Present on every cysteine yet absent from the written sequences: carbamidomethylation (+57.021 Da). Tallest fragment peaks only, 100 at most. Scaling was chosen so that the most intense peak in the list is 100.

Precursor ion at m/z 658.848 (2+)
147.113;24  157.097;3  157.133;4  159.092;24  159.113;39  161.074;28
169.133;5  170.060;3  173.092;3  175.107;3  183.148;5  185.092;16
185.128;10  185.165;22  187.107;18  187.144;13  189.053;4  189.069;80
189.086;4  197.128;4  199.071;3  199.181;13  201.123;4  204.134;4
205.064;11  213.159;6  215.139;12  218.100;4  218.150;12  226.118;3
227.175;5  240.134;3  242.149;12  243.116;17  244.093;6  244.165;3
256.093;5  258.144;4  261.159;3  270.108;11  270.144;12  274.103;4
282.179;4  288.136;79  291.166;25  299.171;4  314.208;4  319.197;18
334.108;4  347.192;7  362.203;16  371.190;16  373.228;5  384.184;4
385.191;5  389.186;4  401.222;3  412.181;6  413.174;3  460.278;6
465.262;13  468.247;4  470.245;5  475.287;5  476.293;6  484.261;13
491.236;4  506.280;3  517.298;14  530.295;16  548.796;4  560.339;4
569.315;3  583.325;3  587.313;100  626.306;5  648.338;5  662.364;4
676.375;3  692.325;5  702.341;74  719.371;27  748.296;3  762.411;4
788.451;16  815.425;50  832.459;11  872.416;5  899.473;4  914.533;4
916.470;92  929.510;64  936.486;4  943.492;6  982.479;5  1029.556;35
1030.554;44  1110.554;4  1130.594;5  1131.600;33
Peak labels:
147.113	y1
204.134	y2
291.166	y3
362.203	y4
530.295	y6
587.313	y7
702.341	y8
815.425	y9
916.470	y10
1029.556	y11
189.069	b2
288.136	b3
401.222	b4
187.107	y2-NH3
506.280	y11-H2O++
484.261	b5-H2O
161.074	a2
373.228	a4
185.165	internal VI-CO
187.144	internal IT-CO
197.128	internal IT-H2O
213.159	internal VI
215.139	internal IT
226.118	internal GPA
240.134	internal PAA
270.108	internal DGP
314.208	internal VIT
1030.554	y11 M+1
Ranking:
  GMVITIDGPAASGK [0.99]
Formula: C56H97N15O19S; Matched intensity: 57%; Bonds covered: 11 of 13; Protein: Cytidylate kinase (cmk, Q6MP09); Protein's organism: Bdellovibrio bacteriovorus; Order not shown by the fragments: G1-M2, P9-A10

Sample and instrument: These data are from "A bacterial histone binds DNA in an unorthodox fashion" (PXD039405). The sample: organism: Bdellovibrio bacteriovorus; material: cells; extract: whole cell extract; method: Q Exactive, HCD, 120 min gradient. The peptides come from proteins digested with trypsin. Fragmentation = HCD.